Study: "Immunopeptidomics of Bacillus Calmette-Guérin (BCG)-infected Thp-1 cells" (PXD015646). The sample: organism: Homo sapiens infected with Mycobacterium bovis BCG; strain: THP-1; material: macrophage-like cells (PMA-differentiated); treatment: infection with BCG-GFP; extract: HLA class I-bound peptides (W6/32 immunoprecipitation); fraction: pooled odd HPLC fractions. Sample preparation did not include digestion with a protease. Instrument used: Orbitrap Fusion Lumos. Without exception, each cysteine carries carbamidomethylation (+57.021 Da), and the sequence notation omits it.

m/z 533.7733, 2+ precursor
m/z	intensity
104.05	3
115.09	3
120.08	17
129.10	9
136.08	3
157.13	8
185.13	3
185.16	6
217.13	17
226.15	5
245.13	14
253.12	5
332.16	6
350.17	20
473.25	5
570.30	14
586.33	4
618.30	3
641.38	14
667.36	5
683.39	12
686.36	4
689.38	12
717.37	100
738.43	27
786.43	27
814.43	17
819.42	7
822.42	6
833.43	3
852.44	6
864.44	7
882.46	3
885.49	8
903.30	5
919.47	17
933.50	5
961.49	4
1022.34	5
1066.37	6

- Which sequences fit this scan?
  FPKVGGMPFS (confidence 0.99)

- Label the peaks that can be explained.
  y2 (253.12), y3 (350.17), y8 (822.42), y9 (919.47), b2 (245.13), b6 (586.33), b7 (717.37), b8 (814.43), b9 (961.49), y3-18 (332.16), a2 (217.13), a7 (689.38), a8 (786.43), a9 (933.50), internal PK (226.15), internal PKVGGM (570.30), immonium M (104.05), immonium F (120.08)